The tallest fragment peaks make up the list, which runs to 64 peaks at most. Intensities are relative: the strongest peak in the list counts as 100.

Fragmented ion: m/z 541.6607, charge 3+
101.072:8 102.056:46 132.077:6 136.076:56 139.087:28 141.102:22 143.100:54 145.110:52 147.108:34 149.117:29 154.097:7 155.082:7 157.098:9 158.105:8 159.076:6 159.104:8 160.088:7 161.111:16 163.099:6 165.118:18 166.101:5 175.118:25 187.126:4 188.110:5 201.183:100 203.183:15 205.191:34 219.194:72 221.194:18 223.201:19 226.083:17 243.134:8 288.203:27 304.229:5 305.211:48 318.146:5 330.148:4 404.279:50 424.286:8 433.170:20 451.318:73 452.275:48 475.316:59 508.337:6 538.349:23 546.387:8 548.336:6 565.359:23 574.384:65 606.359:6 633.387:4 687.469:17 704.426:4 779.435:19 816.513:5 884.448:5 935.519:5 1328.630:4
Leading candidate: [+304.2054]-VAVLENQNK[+304.2054] [99%]
Mods: an iTRAQ 8-plex tag on the N-terminus and an iTRAQ 8-plex tag on K9
Molecular formula: C57[13C]14H123N19[15N]2O21
Theoretical neutral mass: 1621.9613 Da
Precursor error: -0.6 ppm
Share of listed intensity explained: 32%
Bond coverage: 7 of 8
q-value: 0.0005
Precursor neutral mass: 1621.960 Da
Stretches of unproven order: N6-Q7
What each peak is: 451.318 [y1], 574.384 [b3], 475.316 [b2], 404.279 [b1], 305.211 [intact tag], 102.056 [imm. E], 565.359 [y2], 687.469 [b4], 101.072 [imm. Q], 546.387 [a3], 548.336 [y2-NH3], 816.513 [b5]

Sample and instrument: Species: Acanthochromis polyacanthus. The sample: material: whole brain; time: juvenile, 5 weeks old; extract: protein, tryptic peptides, SCX fractionated; mixed channels: control and elevated CO2 (short-term, long-term, inter-generational) for sensitive and tolerant parental phenotypes. Protease for the digest: trypsin. The spectra were recorded on Q Exactive HF.